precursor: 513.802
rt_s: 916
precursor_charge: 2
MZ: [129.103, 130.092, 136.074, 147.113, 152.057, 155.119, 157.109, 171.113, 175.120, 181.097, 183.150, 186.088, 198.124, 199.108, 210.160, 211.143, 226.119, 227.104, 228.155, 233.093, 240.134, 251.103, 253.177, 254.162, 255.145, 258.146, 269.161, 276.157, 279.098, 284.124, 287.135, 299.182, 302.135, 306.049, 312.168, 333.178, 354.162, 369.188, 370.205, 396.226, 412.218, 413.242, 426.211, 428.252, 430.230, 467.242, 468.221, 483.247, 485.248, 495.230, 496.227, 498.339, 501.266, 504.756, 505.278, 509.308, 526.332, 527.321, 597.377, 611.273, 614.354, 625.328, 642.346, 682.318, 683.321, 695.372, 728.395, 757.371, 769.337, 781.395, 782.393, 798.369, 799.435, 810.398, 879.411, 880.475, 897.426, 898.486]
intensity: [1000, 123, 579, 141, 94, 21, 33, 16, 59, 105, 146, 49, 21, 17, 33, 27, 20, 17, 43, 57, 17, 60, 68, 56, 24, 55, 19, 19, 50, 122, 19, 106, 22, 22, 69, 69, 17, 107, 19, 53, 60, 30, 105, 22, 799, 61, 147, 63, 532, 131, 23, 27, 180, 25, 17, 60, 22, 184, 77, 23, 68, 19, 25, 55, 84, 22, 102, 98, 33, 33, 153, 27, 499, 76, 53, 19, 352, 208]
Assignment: KVANIAPGEK - 0.99
Modified residues: none
Chemical formula: C45H79N13O14
Calculated mass: 1025.5869 Da
Intensity explained: 42%
Source protein: Probable periplasmic serine endoprotease DegP-like (htrA, P0C114)
Residues: 374-383
Species: Brucella abortus
Precursor neutral mass: 1025.589 Da
Residues whose order the peaks leave open: K1-V2
Identified fragments: 129.103: y1-H2O; 147.113: y1; 210.160: b2-H2O; 211.143: b2-NH3; 226.119: internal APG; 258.146: y2-H2O; 276.157: y2; 284.124: internal PGE; 333.178: y3; 396.226: b4-NH3; 412.218: y4-H2O; 430.230: y4; 498.339: a5; 501.266: y5; 509.308: b5-NH3; 526.332: b5; 597.377: b6; 614.354: y6; 728.395: y7; 799.435: y8

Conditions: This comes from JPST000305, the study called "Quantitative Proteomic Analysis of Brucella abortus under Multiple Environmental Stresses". Species: Brucella abortus. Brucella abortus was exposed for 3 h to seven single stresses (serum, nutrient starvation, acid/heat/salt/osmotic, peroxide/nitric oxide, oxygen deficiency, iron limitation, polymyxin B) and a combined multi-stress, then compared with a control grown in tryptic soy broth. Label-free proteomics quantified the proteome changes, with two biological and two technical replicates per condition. Conditions of this sample: strain: 104-M; material: cells. The proteins were cleaved with trypsin. The experiment used Q Exactive as its mass spectrometer.